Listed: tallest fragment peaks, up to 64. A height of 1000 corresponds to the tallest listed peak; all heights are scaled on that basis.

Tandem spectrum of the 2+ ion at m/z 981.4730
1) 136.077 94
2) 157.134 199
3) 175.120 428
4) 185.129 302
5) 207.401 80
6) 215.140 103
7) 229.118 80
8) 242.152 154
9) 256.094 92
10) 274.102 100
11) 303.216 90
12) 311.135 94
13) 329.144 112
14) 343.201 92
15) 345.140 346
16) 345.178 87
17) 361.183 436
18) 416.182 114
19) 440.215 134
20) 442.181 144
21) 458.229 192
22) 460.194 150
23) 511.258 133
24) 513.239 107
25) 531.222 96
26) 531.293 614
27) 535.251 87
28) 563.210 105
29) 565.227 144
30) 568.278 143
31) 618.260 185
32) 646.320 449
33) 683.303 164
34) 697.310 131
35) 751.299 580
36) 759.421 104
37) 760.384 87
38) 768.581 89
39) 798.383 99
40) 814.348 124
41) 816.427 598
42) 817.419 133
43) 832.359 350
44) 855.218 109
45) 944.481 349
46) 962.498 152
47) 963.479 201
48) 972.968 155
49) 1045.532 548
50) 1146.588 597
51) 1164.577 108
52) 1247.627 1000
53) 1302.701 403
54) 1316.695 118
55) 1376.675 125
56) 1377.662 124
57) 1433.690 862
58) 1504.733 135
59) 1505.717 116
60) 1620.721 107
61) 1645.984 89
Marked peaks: y1 +R 175.120 | y3 +GE 361.183 | y5 +GL 531.293 | y6 +D 646.320 | y8 +GL 816.427 | y9 +Q 944.481 | y10 +T 1045.532 | y11 +T 1146.588 | y12 +T 1247.627 | y13 +E 1376.675 | y14 +G 1433.690 | y15 +A 1504.733 | b2 +LA 185.129 | b3 +G 242.152 | b4 +T 343.201 | b5 +D 458.229 | b5-H2O 440.215 | b6-H2O 511.258 | b7-H2O 568.278 | b8-H2O 697.310 | b9-H2O 798.383 | a2 157.134 | parent-NH3²⁺ 972.968 | internal LD 229.118 | internal AGTD 345.140
Leading candidate: LAGTDAGETTTQGLDGLGER (probable)
PTMs: none; Elemental formula: C79H132N24O34; Calculated monoisotopic mass: 1960.9338 Da; Explained intensity: 62%; Bonds covered: 15 of 19; Source protein: Fructose-bisphosphate aldolase (NEMVEDRAFT_v1g244812, A7SF13); Protein positions: 113-132; Measured neutral mass: 1960.931 Da; Residues the ladder does not order: L1-A2, G13-L14, G16-L17, G18-E19

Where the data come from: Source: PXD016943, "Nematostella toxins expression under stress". The sample is from Nematostella vectensis. Recorded for this sample: material: whole polyps (3 females pooled); strain: North Carolina population; treatment: control (20 °C, normal conditions). Digestion was done with trypsin. Spectra were recorded on Q Exactive using HCD fragmentation.